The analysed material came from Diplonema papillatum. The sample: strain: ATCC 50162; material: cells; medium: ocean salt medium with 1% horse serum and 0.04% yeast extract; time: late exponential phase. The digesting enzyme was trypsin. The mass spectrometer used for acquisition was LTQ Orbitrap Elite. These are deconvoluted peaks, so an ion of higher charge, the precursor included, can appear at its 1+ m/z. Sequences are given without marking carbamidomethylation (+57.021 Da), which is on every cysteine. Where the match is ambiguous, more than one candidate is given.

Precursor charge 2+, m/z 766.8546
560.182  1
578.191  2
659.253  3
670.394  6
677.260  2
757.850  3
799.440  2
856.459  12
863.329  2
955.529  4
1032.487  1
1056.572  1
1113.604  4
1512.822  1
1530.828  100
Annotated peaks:
y8	856.459
y6	670.394
y9	955.529
y11	1113.604
precursor-H2O 2+	757.850
b7-H2O	659.253
b7	677.260
y7	799.440
b6	578.191
b9	863.329
y10	1056.572
b6-H2O	560.182
Peptide call: GSDCGTVGEPVEVAR
Match confidence: 90%
Also possible: none
Chemical formula: C61H101N19O25S
Calculated mass: 1531.6937 Da
Cleavages seen: 6 of 14
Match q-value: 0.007
Measured neutral mass: 1531.695 Da
Peptide ends: one end was not made by the enzyme
Order taken from the database: G1-C4, P10-R15